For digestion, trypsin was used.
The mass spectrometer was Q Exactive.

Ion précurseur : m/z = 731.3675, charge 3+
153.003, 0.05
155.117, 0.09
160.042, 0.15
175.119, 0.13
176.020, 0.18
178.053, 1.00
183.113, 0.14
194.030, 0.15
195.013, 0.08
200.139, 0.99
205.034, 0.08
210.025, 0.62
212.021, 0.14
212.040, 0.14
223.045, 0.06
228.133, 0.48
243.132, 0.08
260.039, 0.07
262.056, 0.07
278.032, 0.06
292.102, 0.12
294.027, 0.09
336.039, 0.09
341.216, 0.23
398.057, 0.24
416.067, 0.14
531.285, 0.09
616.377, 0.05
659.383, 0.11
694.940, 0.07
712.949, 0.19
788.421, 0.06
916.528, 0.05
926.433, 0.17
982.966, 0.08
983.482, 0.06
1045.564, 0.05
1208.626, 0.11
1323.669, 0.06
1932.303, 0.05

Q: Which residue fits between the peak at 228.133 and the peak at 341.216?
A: The step is 113.083; leucine or isoleucine (L/I) has residue mass 113.084 and matches it.

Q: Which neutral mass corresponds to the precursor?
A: That works out to 2191.081 Da: (m/z − 1.00728) × 3.

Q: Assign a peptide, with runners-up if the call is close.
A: NLIEAAEQDYEKEKLNER
ID confidence: 0.99
Other contenders: none found

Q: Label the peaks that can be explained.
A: {"y1": 175.119, "a2": 200.139, "b2": 228.133, "b3": 341.216, "y4": 531.285, "y5": 659.383, "y6": 788.421, "y7": 916.528, "y15^2": 926.433, "y16^2": 982.966, "y8": 1045.564, "y9": 1208.626, "y10": 1323.669}

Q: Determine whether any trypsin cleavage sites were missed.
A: The chain stayed uncut after K12 and K14, which makes 2.

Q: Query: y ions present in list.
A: y1, y4, y5, y6, y7, y8, y9, y10, y15 and y16.

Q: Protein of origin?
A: Chaperonin 60 subunit beta 3, chloroplastic (CPN60B3, C0Z361), residues 401 to 418 (shared; other genes: 3).

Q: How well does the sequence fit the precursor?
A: That is an error of +2.3 ppm, since the calculated m/z is 731.3658.